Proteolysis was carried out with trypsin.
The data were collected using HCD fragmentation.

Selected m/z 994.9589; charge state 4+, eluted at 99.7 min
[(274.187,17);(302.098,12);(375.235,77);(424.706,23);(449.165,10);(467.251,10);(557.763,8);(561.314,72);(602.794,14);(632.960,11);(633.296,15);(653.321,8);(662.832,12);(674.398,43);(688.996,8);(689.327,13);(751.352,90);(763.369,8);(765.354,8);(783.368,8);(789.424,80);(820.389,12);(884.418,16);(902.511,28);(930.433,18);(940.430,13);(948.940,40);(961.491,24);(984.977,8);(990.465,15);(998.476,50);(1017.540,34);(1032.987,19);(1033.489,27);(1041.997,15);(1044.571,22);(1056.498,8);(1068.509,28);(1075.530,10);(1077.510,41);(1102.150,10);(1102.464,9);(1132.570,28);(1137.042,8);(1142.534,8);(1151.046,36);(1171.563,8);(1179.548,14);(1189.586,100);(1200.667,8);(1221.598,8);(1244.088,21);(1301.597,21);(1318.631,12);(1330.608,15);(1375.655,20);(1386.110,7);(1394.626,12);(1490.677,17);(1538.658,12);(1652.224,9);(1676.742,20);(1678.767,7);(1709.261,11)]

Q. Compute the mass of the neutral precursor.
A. The calculation (m/z − 1.00728) × 4 returns 3975.806 Da.

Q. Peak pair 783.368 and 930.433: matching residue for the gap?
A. Gap 147.065: phenylalanine (F), residue mass 147.068.

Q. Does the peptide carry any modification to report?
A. Reportable modification: yes; carbamylation on the N-terminus.

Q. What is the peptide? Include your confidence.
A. [+43.0058]-NLHTHHFPSPLSNNQEVSAFGEDGEGDDLDLWTVR (almost certain)

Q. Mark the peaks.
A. 274.187 -> y2; 302.098 -> GED internal; 375.235 -> y3; 449.165 -> FGED internal; 557.763 -> b9^2+; 561.314 -> y4; 632.960 -> b16^3+; 633.296 -> b16^3+ M+1; 662.832 -> b11^2+; 674.398 -> y5; 763.369 -> b13^2+; 765.354 -> b6-H2O; 783.368 -> b6; 789.424 -> y6; 820.389 -> b14^2+; 884.418 -> b15^2+; 902.511 -> y7; 930.433 -> b7; 940.430 -> b16-NH3^2+; 948.940 -> b16^2+; 990.465 -> prec-H2O^4+; 998.476 -> b17^2+; 1017.540 -> y8; 1032.987 -> b18-H2O^2+; 1033.489 -> b18-NH3^2+; 1041.997 -> b18^2+; 1068.509 -> b19-H2O^2+; 1077.510 -> b19^2+; 1132.570 -> y9; 1142.534 -> b20-NH3^2+; 1151.046 -> b20^2+; 1171.563 -> y10-H2O; 1179.548 -> b21^2+; 1189.586 -> y10; 1244.088 -> b22^2+; 1301.597 -> b23^2+; 1318.631 -> y11; 1375.655 -> y12; 1386.110 -> b25-NH3^2+; 1394.626 -> b25^2+; 1490.677 -> y13; 1652.224 -> b30^2+; 1676.742 -> y15